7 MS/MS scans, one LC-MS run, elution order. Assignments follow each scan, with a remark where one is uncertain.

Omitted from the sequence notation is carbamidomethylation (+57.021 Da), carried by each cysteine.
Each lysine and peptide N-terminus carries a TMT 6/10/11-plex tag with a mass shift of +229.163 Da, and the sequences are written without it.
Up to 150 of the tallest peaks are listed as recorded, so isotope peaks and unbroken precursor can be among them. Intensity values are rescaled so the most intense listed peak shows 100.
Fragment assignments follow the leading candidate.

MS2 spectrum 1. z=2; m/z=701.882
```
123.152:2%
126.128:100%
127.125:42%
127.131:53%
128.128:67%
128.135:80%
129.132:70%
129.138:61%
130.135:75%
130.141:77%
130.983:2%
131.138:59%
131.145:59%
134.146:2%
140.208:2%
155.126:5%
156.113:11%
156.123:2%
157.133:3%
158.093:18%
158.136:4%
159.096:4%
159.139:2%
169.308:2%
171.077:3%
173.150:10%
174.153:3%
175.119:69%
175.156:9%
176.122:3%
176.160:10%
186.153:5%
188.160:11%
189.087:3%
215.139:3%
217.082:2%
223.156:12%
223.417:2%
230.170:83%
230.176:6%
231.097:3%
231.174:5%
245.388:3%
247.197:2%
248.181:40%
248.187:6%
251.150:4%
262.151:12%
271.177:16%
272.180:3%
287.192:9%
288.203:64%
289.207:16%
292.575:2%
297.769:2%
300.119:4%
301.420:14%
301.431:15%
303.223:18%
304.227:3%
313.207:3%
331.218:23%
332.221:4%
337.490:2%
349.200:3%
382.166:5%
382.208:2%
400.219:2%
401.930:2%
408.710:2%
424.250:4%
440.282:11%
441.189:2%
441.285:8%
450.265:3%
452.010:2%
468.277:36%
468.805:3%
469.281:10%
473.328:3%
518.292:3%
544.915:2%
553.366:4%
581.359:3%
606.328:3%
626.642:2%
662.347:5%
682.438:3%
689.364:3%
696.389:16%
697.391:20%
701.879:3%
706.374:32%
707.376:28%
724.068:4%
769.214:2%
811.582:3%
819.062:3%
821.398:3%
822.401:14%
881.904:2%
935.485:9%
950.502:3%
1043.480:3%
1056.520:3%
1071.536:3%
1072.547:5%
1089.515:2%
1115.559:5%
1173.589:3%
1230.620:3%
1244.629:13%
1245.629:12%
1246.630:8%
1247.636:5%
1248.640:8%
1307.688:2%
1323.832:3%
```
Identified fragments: 126.128 (reporter ion), 127.125 (reporter ion), 127.131 (reporter ion), 128.128 (reporter ion), 128.135 (reporter ion), 129.132 (reporter ion), 129.138 (reporter ion), 130.135 (reporter ion), 130.141 (reporter ion), 131.138 (reporter ion), 131.145 (reporter ion), 158.093 (y1-NH3), 159.096 (y1-NH3 M+1), 171.077 (TS-H2O internal), 175.119 (y1), 176.122 (y1 M+1), 189.087 (TS internal), 217.082 (DT internal), 223.156 (HI-CO internal), 230.170 (whole tag), 231.097 (TE internal), 231.174 (whole tag M+1), 251.150 (HI internal), 271.177 (y2-NH3), 272.180 (y2-NH3 M+1), 288.203 (y2), 289.207 (y2 M+1), 303.223 (a1), 304.227 (a1 M+1), 331.218 (b1), 332.221 (b1 M+1), 400.219 (y3-NH3), 440.282 (a2), 450.265 (b2-H2O), 468.277 (b2), 469.281 (b2 M+1), 518.292 (y4), 553.366 (a3), 581.359 (b3), 696.389 (b4), 697.391 (b4 M+1), 706.374 (y6), 707.376 (y6 M+1), 821.398 (y7), 822.401 (y7 M+1), 1071.536 (y9), 1072.547 (y9 M+1)
Match: THIDTSTELR at M+1
Confidence in the match: 0.99

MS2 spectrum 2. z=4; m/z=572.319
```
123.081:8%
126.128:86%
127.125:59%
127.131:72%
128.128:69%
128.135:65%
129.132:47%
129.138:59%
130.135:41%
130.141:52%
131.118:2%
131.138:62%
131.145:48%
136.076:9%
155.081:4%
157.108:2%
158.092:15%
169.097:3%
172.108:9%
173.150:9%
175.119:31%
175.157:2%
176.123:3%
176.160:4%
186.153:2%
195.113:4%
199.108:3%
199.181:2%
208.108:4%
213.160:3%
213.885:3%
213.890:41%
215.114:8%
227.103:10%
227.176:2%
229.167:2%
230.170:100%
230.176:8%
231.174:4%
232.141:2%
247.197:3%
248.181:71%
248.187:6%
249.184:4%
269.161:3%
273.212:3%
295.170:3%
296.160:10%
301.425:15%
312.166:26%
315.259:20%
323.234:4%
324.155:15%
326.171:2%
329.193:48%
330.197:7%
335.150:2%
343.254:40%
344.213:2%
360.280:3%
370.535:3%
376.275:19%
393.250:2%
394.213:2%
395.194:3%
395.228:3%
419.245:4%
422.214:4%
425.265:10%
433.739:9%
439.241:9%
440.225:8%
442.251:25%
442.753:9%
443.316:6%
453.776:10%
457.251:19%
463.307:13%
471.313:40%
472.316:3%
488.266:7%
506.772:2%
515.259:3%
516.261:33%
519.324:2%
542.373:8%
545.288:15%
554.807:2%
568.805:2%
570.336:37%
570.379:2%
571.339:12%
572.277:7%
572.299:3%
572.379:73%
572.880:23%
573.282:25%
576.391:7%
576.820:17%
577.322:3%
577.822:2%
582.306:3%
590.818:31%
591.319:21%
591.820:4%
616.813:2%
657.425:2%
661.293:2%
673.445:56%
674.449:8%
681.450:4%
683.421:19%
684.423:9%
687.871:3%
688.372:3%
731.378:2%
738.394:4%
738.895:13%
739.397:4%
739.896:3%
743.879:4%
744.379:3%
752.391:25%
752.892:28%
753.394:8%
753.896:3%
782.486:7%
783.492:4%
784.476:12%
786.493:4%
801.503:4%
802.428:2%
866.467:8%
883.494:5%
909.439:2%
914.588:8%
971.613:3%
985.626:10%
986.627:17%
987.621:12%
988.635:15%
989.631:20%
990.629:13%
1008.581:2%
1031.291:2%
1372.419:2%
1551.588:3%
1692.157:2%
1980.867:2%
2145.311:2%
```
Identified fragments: 126.128 (reporter ion), 127.125 (reporter ion), 127.131 (reporter ion), 128.128 (reporter ion), 128.135 (reporter ion), 129.132 (reporter ion), 129.138 (reporter ion), 130.135 (reporter ion), 130.141 (reporter ion), 131.138 (reporter ion), 131.145 (reporter ion), 157.108 (y1-H2O), 158.092 (y1-NH3), 175.119 (y1), 176.123 (y1 M+1), 215.114 (y2-NH3), 230.170 (whole tag), 231.174 (whole tag M+1), 232.141 (y2), 295.170 (b5+++), 312.166 (y3-NH3), 324.155 (PPE internal), 326.171 (PEV internal), 329.193 (y3), 330.197 (y3 M+1), 370.535 (b7+++), 394.213 (b8+++), 395.194 (EPAP internal), 433.739 (b5-NH3++), 439.241 (y4-H2O), 440.225 (y4-NH3), 442.251 (b5++), 442.753 (b5++ M+1), 457.251 (y4), 506.772 (b6++), 542.373 (b2), 570.336 (y5), 571.339 (y5 M+1), 582.306 (b8-NH3++), 590.818 (b8++), 591.319 (b8++ M+1), 591.820 (b8++ M+2), 683.421 (y6), 684.423 (y6 M+1), 687.871 (b10++), 688.372 (b10++ M+1), 743.879 (b11-NH3++), 744.379 (b11-NH3++ M+1), 752.391 (b11++), 752.892 (b11++ M+1), 753.394 (b11++ M+2), 753.896 (b11++ M+3), 782.486 (y7), 783.492 (y7 M+1), 866.467 (b5-NH3), 883.494 (b5), 1008.581 (y9)
Match: RREPDEPAPPEVLLQPGR at M+1
Confidence in the match: 0.99

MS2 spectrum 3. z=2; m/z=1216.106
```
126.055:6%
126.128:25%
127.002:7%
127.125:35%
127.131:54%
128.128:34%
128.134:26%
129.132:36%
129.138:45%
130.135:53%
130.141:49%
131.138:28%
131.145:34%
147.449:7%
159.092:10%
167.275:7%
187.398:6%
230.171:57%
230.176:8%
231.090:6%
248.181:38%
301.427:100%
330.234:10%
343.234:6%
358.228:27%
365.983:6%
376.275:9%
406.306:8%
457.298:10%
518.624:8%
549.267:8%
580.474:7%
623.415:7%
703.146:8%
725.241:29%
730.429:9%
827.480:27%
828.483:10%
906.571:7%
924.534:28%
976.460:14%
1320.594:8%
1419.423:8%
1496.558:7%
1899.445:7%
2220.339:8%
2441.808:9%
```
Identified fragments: 126.128 (reporter ion), 127.125 (reporter ion), 127.131 (reporter ion), 128.128 (reporter ion), 128.134 (reporter ion), 129.132 (reporter ion), 129.138 (reporter ion), 130.135 (reporter ion), 130.141 (reporter ion), 131.138 (reporter ion), 131.145 (reporter ion), 159.092 (Imm-W), 230.171 (whole tag), 330.234 (a1), 358.228 (b1), 376.275 (y1), 457.298 (b2), 549.267 (PPPQE internal), 730.429 (y4), 827.480 (y5), 828.483 (y5 M+1), 924.534 (y6), 976.460 (b7), 1320.594 (b11)
Match: QVSEGMDGTADWPPPQEK at M+1
Confidence in the match: 0.90

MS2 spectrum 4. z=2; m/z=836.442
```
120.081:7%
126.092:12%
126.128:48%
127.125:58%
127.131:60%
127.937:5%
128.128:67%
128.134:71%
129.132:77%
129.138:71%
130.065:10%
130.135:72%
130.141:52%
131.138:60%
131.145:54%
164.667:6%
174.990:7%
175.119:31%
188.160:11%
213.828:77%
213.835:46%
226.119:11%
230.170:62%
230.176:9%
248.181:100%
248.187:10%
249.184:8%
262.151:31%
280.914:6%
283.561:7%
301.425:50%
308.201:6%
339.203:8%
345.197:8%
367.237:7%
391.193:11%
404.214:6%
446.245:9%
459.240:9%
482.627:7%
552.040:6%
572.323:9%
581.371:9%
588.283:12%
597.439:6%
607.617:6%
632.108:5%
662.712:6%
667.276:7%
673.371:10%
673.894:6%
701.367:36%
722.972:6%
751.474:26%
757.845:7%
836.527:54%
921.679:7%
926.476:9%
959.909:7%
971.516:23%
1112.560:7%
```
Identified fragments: 126.128 (reporter ion), 127.125 (reporter ion), 127.131 (reporter ion), 128.128 (reporter ion), 128.134 (reporter ion), 129.132 (reporter ion), 129.138 (reporter ion), 130.135 (reporter ion), 130.141 (reporter ion), 131.138 (reporter ion), 131.145 (reporter ion), 175.119 (y1), 230.170 (whole tag), 262.151 (y2), 339.203 (LPQ internal), 345.197 (b1), 391.193 (y3), 588.283 (b3), 673.371 (a4), 701.367 (b4), 926.476 (b6), 971.516 (y8)
Match: DQN[+0.9840]LPQILEESR
Confidence in the match: 0.65
Alternative assignments: DQ[+0.9840]NLPQILEESR (confidence 0.30)

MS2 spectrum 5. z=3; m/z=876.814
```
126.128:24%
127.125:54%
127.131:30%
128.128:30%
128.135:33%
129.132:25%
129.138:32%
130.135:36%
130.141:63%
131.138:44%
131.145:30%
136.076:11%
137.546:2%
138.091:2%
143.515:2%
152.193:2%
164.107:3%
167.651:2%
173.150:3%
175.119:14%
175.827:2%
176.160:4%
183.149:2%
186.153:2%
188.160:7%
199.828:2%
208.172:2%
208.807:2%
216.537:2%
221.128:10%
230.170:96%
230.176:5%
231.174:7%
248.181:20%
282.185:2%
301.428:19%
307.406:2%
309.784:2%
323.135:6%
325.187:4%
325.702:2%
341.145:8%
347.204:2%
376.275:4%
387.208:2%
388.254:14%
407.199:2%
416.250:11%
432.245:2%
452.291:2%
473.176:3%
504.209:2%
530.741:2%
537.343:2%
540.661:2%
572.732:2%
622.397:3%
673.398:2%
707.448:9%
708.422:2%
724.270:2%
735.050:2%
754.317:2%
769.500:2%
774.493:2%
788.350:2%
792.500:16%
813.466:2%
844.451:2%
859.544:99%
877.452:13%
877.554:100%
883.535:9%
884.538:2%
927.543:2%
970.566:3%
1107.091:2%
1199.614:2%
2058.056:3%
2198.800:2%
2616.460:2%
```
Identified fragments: 126.128 (reporter ion), 127.125 (reporter ion), 127.131 (reporter ion), 128.128 (reporter ion), 128.135 (reporter ion), 129.132 (reporter ion), 129.138 (reporter ion), 130.135 (reporter ion), 130.141 (reporter ion), 131.138 (reporter ion), 131.145 (reporter ion), 175.119 (y1), 230.170 (whole tag), 231.174 (whole tag M+1), 347.204 (y3), 388.254 (a1), 416.250 (b1), 673.398 (y6), 883.535 (y8), 884.538 (y8 M+1), 970.566 (y9)
Match: WPGACKENQQSPINIVTAR at M+1
Confidence in the match: 0.85

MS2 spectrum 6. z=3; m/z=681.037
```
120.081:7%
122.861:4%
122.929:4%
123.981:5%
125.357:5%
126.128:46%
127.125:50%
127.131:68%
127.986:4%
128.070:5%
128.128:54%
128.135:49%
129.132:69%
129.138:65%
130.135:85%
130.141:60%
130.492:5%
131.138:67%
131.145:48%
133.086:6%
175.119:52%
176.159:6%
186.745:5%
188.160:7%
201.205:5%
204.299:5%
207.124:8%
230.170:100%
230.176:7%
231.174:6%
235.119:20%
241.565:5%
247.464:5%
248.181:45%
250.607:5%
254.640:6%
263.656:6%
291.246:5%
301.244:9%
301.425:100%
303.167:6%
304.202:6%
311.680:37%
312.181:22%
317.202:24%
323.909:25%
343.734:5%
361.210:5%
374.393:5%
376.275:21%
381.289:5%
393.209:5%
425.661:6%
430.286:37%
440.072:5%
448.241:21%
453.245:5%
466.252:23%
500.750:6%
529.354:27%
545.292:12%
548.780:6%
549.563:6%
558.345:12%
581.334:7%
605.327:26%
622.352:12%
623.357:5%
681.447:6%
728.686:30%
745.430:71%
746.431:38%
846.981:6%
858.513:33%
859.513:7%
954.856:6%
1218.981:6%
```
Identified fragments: 126.128 (reporter ion), 127.125 (reporter ion), 127.131 (reporter ion), 128.128 (reporter ion), 128.135 (reporter ion), 129.132 (reporter ion), 129.138 (reporter ion), 130.135 (reporter ion), 130.141 (reporter ion), 131.138 (reporter ion), 131.145 (reporter ion), 175.119 (y1), 230.170 (whole tag), 231.174 (whole tag M+1), 254.640 (y4-NH3++), 303.167 (y5-NH3++), 311.680 (y5++), 312.181 (y5++ M+1), 317.202 (b1), 430.286 (b2), 448.241 (PHGR internal), 529.354 (b3), 605.327 (y5-NH3), 622.352 (y5), 623.357 (y5 M+1), 745.430 (b5), 746.431 (b5 M+1), 858.513 (b6), 859.513 (b6 M+1)
Match: SIVTDLVSQMDPHGRR at M+1
Confidence in the match: 0.90

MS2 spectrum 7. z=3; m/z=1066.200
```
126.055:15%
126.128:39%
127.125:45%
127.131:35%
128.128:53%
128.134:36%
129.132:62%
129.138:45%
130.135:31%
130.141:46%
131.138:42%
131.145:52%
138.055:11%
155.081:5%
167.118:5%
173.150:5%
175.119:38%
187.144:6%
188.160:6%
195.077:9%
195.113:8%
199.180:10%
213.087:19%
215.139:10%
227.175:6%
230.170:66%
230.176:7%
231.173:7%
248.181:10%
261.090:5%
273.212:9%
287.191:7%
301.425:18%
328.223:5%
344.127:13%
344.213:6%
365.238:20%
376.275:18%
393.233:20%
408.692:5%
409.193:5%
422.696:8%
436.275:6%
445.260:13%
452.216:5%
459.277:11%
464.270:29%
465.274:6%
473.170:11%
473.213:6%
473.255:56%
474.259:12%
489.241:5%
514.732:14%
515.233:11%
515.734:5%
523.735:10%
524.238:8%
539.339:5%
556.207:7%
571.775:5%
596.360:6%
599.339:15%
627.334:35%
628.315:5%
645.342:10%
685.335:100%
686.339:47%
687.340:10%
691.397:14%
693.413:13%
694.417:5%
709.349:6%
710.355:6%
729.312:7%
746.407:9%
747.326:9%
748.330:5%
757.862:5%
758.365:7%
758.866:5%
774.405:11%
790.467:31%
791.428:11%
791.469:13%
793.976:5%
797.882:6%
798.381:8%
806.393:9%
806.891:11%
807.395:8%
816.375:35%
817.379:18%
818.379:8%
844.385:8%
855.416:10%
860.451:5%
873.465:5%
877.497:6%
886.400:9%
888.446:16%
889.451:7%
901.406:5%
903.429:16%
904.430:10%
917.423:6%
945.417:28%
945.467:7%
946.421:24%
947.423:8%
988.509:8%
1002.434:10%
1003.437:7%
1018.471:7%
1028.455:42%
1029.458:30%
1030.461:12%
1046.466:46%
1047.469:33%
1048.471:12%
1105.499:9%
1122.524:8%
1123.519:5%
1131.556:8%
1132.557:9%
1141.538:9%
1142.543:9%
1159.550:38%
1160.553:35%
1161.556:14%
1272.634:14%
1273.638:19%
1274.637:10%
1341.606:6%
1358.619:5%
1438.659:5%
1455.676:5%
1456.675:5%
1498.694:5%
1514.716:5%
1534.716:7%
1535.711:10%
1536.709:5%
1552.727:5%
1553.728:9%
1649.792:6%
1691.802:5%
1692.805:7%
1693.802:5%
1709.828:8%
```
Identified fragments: 126.128 (reporter ion), 127.125 (reporter ion), 127.131 (reporter ion), 128.128 (reporter ion), 128.134 (reporter ion), 129.132 (reporter ion), 129.138 (reporter ion), 130.135 (reporter ion), 130.141 (reporter ion), 131.138 (reporter ion), 131.145 (reporter ion), 155.081 (PG internal), 167.118 (PP-CO internal), 175.119 (y1), 187.144 (TL-CO internal), 195.113 (PP internal), 199.180 (LI-CO internal), 213.087 (PD internal), 215.139 (TL internal), 227.175 (LI internal), 230.170 (whole tag), 231.173 (whole tag M+1), 261.090 (ME internal), 287.191 (b1), 328.223 (TLI internal), 344.127 (PDM internal), 344.213 (b2), 445.260 (a3), 452.216 (y8++), 459.277 (y4), 473.170 (EPDM internal), 473.255 (b3), 474.259 (b3 M+1), 627.334 (y6-H2O), 628.315 (y6-NH3), 645.342 (y6), 685.335 (b5), 686.339 (b5 M+1), 687.340 (b5 M+2), 757.862 (y15++), 758.365 (y15++ M+1), 758.866 (y15++ M+2), 797.882 (y16-NH3++), 798.381 (y16-NH3++ M+1), 806.393 (y16++), 806.891 (y16++ M+1), 807.395 (y16++ M+2), 816.375 (b6), 817.379 (b6 M+1), 818.379 (b6 M+2), 886.400 (y8-NH3), 903.429 (y8), 904.430 (y8 M+1), 917.423 (a7), 945.417 (b7), 946.421 (b7 M+1), 947.423 (b7 M+2), 1018.471 (a8), 1028.455 (b8-H2O), 1029.458 (b8-H2O M+1), 1030.461 (b8-H2O M+2), 1046.466 (b8), 1047.469 (b8 M+1), 1048.471 (b8 M+2), 1131.556 (a9), 1132.557 (a9 M+1), 1141.538 (b9-H2O), 1142.543 (b9-H2O M+1), 1159.550 (b9), 1160.553 (b9 M+1), 1161.556 (b9 M+2), 1272.634 (b10), 1273.638 (b10 M+1), 1274.637 (b10 M+2), 1514.716 (y15), 1691.802 (y17-NH3), 1692.805 (y17-NH3 M+1), 1693.802 (y17-NH3 M+2)
Match: GGEPDMETLILTPPPGTAGLDEEGEAGRR at M+2
Confidence in the match: 0.99

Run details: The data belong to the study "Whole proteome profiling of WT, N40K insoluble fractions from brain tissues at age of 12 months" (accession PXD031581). This sample is of Mus musculus origin. Insoluble proteome of hippocampus from 12-month-old wild-type and N40K transgenic mice (splicing-related Alzheimer's disease model) was profiled to find protein changes in insoluble fractions. Samples were TMT-multiplexed and fractionated by basic pH reverse-phase chromatography before LC-MS/MS. Sample details: run type: fraction series; material: hippocampus; time: 12 months of age; extract: RIPA-insoluble fraction (8 M urea, 2% SDS); tmt mix: wild type and N40K transgenic; fraction: 28. Proteins were proteolysed with trypsin. The spectra come from Q Exactive HF, and fragmentation was by HCD.